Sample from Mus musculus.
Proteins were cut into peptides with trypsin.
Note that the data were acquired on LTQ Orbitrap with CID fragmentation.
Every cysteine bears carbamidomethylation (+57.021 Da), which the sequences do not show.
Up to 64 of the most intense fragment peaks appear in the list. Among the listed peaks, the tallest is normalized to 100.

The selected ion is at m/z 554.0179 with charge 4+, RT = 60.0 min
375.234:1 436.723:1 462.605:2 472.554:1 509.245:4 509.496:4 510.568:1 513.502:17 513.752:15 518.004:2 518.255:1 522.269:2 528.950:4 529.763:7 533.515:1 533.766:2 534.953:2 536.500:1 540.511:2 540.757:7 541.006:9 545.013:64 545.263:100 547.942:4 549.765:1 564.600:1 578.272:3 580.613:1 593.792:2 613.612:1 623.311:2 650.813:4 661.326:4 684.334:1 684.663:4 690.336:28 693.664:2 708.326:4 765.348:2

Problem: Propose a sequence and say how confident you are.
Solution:
#1 GSSNKPLNDNQWHNVM(+15.99)ISR (99%)

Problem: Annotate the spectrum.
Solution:
- 375.234: y3
- 522.269: y4
- 436.723: y7^2+
- 529.763: y8^2+
- 593.792: y9^2+
- 650.813: y10^2+
- 708.326: y11^2+
- 472.554: y11^3+
- 765.348: y12^2+
- 510.568: y12^3+
- 580.613: y14^3+
- 623.311: y15^3+
- 661.326: y16^3+
- 690.336: y17^3+
- 518.004: y17^4+
- 578.272: b11^2+
- 564.600: b15^3+
- 613.612: b16^3+
- 549.765: p-NH3^4+
- 518.255: y17^4+ iso1